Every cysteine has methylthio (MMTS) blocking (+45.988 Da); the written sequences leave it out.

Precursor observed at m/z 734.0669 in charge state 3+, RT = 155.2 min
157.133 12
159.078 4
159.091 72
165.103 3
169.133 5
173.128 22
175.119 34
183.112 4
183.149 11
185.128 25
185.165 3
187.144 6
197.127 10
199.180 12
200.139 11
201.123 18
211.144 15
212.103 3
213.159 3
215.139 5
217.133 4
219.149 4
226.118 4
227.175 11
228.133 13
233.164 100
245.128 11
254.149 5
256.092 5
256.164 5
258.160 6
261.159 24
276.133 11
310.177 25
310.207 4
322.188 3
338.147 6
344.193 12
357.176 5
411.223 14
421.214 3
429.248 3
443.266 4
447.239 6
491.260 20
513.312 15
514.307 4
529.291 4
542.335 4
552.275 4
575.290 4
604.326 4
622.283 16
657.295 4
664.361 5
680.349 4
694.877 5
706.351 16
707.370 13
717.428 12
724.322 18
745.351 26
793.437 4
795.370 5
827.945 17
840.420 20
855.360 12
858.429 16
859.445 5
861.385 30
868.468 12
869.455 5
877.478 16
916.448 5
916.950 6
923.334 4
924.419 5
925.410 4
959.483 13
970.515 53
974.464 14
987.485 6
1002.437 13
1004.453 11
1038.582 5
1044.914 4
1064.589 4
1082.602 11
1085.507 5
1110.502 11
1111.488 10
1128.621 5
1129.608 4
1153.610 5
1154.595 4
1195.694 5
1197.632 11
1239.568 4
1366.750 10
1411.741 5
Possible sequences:
* FIWVSRPLELTIGNYTYK (0.99)
Modified residues: none; Mass error: +2.7 ppm; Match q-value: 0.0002; Protein's organism: Saccharomyces cerevisiae; Residues the ladder does not order: F1-I2, S5-R6, P7-E9, G13-Y15, Y17-K18
Peak identities: 310.18 y2 | 411.22 y3 | 745.35 y6 | 858.43 y7 | 959.48 y8 | 1411.74 y12 | 827.95 y14(2+) | 877.48 y15(2+) | 970.52 y16(2+) | 261.16 b2 | 447.24 b3 | 1128.62 b9 | 840.42 y7-H2O | 233.16 a2 | 529.29 internal WVSR | 159.09 imm(W)

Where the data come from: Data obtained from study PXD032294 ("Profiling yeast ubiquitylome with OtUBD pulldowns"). Origin (species): Saccharomyces cerevisiae. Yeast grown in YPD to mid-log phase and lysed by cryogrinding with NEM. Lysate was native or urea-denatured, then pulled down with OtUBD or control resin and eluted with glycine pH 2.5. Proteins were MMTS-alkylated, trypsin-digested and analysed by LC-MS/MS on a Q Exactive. The digestion used trypsin. The data come from Q Exactive.